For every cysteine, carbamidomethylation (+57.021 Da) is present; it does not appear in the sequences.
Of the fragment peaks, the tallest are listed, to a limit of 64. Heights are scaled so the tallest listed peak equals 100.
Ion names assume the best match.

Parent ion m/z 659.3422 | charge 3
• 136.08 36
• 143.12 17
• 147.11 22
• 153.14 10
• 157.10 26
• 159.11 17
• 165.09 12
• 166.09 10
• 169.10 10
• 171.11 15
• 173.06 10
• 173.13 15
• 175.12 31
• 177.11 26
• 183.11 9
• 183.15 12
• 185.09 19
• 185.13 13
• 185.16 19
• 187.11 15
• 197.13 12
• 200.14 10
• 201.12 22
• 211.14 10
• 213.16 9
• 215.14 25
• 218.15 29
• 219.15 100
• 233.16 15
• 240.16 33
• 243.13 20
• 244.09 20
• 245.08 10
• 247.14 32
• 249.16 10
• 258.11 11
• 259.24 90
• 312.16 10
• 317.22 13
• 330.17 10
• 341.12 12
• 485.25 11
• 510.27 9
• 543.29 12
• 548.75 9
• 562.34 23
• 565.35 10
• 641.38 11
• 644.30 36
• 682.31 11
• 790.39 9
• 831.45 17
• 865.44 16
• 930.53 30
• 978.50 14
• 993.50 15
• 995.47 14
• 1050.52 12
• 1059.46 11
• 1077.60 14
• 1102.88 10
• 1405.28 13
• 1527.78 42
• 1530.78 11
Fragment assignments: 147.11 y1; 159.11 y3^2; 200.14 y2-H2O; 201.12 y2-NH3; 218.15 y2; 219.15 a2; 247.14 b2; 317.22 y3; 831.45 y8; 865.44 y16^2; 930.53 y9; 1077.60 y10; 1527.78 y14
Sequences that fit:
1) FVTTPSEHFVEGQTVVAK 90%
Formula: C90H138N22O28; Cleavages seen: 8 of 17; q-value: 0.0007; Source protein: Protein RRP5 homolog (Pdcd11, Q6NS46); Protein positions: 765-782; Taxon: Mus musculus; Precursor neutral mass: 1975.005 Da

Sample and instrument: Organisms in this study: Homo sapiens and Mus musculus. The sample: strain: C2 myotubes; material: myotube lysate pull-down eluate (gel band). Digestion of the proteins employed trypsin. Data were collected on Q Exactive. Charge deconvolution was applied to those fragments whose charge was readable.